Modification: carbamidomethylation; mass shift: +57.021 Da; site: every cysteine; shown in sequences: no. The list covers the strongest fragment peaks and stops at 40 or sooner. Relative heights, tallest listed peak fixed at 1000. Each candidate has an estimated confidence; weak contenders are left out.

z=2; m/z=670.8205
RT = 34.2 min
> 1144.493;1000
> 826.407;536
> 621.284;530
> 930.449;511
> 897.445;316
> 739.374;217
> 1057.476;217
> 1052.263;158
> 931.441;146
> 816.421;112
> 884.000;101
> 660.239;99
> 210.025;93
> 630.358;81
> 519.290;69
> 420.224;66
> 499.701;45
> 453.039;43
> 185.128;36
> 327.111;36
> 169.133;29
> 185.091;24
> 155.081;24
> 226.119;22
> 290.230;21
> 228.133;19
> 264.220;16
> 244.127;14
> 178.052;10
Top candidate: VPSCASGYVCLK
Certainty: 0.99
Formula: C57H93N15O18S2
Calculated monoisotopic mass: 1339.6264 Da
Share of listed intensity explained: 65%
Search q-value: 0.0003
Labelled peaks:
  169.133 a2
  185.091 internal PS
  420.224 y3
  519.290 y4
  621.284 y11^2
  739.374 y6
  826.407 y7
  897.445 y8
  1057.476 y9
  1144.493 y10

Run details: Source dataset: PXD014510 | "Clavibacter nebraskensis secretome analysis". Material from Clavibacter nebraskensis NCPPB 2581 was analysed. Experimental condition: material: bacterial secretome; strain: DOAB232 (weakly aggressive); medium: tomato xylem sap (non-host). Digestion protease: trypsin. Spectra from Q Exactive.